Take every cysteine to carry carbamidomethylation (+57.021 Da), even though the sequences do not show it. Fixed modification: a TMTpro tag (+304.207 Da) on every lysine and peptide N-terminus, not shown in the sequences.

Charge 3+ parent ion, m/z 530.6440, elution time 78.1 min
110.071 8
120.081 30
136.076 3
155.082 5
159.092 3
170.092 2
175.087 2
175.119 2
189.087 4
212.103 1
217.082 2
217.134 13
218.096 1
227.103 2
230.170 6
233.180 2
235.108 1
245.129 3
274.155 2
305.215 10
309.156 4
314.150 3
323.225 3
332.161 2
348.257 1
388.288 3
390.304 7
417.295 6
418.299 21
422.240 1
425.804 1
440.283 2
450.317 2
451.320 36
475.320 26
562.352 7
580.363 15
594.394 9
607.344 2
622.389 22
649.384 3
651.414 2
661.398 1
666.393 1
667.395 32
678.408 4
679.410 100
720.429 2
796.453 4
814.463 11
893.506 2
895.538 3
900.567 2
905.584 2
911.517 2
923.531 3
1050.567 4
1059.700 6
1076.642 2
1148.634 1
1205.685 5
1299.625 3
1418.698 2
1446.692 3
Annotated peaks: 120.08 (imm. F) | 155.08 (int. GP) | 189.09 (int. SE-CO) | 217.08 (int. SE) | 217.13 (int. PF-CO) | 235.11 (int. FS) | 245.13 (int. PF) | 305.22 (tag ion) | 314.15 (int. PFS-H2O) | 332.16 (int. PFS) | 390.30 (a1+) | 418.30 (b1+) | 451.32 (y1+) | 475.32 (b2+) | 562.35 (y2-H2O+) | 580.36 (y2+) | 594.39 (a3+) | 622.39 (b3+) | 649.38 (y3-H2O+) | 651.41 (a4+) | 661.40 (b4-H2O+) | 667.40 (y3+) | 679.41 (b4+) | 796.45 (y4-H2O+) | 814.46 (y4+) | 893.51 (y5-H2O+) | 895.54 (a6+) | 911.52 (y5+) | 923.53 (b6+)
Best hit: IGFGPFSEK
Est. probability: 99%
Modifications: only the fixed ones; Chemical formula: C63[13C]14H118N12[15N]4O19; Calculated monoisotopic mass: 1588.9110 Da; Precursor mass error: -0.5 ppm; Matched intensity: 80%; Backbone bonds with an ion: 8 of 8; Protein's organism: Rattus norvegicus

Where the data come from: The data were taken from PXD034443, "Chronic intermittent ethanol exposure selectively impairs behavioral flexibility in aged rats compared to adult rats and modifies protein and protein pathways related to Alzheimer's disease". The sample originates from Rattus norvegicus. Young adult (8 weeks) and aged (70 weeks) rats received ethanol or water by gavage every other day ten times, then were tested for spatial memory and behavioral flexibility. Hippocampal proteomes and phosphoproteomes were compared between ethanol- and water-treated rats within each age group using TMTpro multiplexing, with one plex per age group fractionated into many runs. The sample: material: hippocampus; time: young adult (8 weeks old at start); tmt mix: ethanol gavage and water gavage rats; fraction: 16. Enzyme used for proteolysis: trypsin. Acquired on Q Exactive HF.